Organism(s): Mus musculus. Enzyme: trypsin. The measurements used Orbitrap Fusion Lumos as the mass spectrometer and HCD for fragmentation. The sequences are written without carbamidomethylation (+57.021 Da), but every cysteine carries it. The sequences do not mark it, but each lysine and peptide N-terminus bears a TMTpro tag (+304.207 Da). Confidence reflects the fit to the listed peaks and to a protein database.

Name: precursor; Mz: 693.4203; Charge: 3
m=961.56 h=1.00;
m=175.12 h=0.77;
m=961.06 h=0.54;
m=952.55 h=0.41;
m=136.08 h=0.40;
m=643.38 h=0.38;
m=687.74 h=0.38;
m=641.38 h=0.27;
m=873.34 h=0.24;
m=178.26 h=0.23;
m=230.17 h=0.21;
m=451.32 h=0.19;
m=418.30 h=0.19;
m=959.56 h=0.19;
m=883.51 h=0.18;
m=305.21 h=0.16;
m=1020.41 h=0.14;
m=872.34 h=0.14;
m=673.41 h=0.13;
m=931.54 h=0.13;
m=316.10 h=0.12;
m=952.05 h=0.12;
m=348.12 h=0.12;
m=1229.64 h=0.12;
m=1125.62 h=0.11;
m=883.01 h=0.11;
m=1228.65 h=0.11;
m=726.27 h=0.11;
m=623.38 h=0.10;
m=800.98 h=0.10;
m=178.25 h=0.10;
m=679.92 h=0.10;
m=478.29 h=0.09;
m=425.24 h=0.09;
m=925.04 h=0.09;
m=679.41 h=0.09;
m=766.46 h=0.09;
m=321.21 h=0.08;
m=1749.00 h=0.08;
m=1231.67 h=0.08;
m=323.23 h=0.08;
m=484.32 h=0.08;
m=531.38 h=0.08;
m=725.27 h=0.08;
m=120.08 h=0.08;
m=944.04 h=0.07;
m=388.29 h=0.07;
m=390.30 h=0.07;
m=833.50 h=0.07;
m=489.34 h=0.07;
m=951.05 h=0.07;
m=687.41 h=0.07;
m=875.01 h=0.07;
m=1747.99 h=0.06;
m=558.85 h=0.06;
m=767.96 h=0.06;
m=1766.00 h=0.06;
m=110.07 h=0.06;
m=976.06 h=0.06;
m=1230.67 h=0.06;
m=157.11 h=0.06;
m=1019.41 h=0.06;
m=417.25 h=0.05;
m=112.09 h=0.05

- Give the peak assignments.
  y1 +R (175.12), y3 +FR (478.29), y6 +LIE (833.50), y6(2+) (417.25), y9(2+) +KHE (766.46), b1 +L (418.30), b4(2+) +EKH (558.85), b5(2+) +E (623.38), b6(2+) +L (679.92), b8(2+) +IE (800.98), b10(2+) +FR (952.55), y1-H2O (157.11), a1 (390.30), p-H2O(3+) (687.41), p-NH3(3+) (687.74), imm. H (110.07), imm. R-NH3 (112.09), imm. F (120.08), cleaved tag (305.21)

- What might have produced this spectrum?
  - LEKHELIEFRR: 0.99